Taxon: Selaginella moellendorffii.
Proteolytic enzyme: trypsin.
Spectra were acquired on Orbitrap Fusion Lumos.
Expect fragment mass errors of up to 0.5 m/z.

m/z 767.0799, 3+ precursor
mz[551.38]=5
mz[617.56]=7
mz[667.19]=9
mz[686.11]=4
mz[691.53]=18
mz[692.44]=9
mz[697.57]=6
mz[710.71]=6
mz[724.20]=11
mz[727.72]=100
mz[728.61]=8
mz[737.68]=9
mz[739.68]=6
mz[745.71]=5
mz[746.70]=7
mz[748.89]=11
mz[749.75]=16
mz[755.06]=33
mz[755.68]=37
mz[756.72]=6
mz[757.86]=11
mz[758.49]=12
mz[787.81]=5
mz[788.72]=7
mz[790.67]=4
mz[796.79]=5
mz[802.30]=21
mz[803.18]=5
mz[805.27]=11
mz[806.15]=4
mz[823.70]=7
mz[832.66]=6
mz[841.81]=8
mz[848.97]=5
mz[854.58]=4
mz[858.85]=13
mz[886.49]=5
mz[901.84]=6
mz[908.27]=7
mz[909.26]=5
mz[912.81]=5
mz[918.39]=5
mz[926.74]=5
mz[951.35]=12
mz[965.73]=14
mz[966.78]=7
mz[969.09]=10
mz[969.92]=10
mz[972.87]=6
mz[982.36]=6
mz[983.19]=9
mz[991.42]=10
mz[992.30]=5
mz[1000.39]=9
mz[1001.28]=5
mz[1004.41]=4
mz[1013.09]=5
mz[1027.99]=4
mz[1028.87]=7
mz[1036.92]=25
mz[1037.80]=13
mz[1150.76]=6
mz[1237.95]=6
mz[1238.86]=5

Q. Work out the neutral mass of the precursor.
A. Result 2298.218 Da; calc: (m/z − 1.00728) × 3.

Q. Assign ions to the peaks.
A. {"y8": 918.39, "y13++": 724.20, "y15++ +GV": 802.30, "y16++ +L": 858.85, "y19++ +QEV": 1036.92, "b6": 697.57, "b14++": 755.68, "b15++ +V": 805.27, "b18++ +SQL": 969.09}

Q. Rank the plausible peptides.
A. NIQEVLGVGDKLDQVSQLSTR (0.99)

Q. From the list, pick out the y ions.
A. y8, y13, y15, y16 and y19.

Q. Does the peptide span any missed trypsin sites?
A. n = 1; after K11.